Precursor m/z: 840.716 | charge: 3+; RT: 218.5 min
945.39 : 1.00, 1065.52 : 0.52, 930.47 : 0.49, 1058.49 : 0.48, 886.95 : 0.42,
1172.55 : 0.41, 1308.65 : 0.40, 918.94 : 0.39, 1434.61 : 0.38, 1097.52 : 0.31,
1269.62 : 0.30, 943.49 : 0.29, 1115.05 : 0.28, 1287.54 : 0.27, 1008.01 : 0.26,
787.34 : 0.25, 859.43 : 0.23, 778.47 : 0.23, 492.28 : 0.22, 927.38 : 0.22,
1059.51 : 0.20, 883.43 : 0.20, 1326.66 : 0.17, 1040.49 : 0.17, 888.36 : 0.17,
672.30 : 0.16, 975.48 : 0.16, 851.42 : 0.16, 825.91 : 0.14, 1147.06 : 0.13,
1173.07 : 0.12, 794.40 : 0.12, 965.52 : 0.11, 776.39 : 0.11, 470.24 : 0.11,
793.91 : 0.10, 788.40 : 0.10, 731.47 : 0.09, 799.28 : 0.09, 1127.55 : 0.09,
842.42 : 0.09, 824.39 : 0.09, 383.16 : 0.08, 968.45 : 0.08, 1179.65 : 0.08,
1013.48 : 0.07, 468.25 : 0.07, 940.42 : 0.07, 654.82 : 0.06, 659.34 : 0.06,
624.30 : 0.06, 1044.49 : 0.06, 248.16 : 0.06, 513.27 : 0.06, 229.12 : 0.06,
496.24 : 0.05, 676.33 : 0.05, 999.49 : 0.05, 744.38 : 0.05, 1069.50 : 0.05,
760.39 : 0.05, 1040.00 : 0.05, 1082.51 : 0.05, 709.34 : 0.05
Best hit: GLDNLQGMSGLFDNLGTDSDGEHK
Estimated confidence: 0.90
PTMs: none; Elemental formula: C104H162N30O41S; Explained intensity: 27%; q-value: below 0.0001; Observed mass: 2519.126 Da; Residues the ladder does not order: G1-L5, G7-L11, D13-N14, T17-D18, S19-D20, G21-K24
Explained peaks:
| m/z | ion |
|---|---|
| 470.24 | y4+ |
| 672.30 | y6+ +SD |
| 888.36 | y8+ +TD |
| 945.39 | y9+ +G |
| 1058.49 | y10+ +L |
| 1287.54 | y12+ +DN |
| 1434.61 | y13+ +F |
| 940.42 | y18++ |
| 513.27 | b5+ |
| 927.38 | y9-H2O+ |
| 383.16 | b4-NH3+ |
| 496.24 | b5-NH3+ |
| 624.30 | b6-NH3+ |
| 1069.50 | b11-NH3+ |

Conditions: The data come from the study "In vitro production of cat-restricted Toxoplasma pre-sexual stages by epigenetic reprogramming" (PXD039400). Species in the dataset: Homo sapiens and Toxoplasma gondii RH. Cleavage enzyme: trypsin. Mass spectrometer: Q Exactive HF.